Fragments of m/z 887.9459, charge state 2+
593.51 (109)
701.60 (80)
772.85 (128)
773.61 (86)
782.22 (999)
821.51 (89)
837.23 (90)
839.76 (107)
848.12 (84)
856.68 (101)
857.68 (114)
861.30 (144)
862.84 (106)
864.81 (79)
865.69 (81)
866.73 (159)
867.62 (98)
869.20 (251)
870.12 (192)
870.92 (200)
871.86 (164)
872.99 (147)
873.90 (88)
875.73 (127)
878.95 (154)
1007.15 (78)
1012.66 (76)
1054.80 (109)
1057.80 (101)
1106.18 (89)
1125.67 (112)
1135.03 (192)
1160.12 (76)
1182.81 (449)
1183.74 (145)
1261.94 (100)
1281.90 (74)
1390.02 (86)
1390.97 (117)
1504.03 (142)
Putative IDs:
* VLPALVGAM[Oxidation]DDYQNPR	99%
Mods: oxidation on M9 | Calculated monoisotopic mass: 1773.8720 Da | Share of listed intensity explained: 39% | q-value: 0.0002
Ion assignments: b6 at 593.51, y14^2 at 782.22, y8 at 1054.80, y9 at 1125.67, y10 at 1182.81, y10 isotope at 1183.74, b12 at 1261.94, y11 at 1281.90, b13 at 1390.02, b14 at 1504.03

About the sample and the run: Species sampled: Selaginella moellendorffii. Sample conditions: run type: fraction series; material: green tissue; extract: native protein extract, size exclusion chromatography; fraction: SEC fraction 05. Digestion of the proteins employed trypsin. Instrument used: Orbitrap Fusion Lumos. The fragment scans are low resolution (about ±0.5 m/z).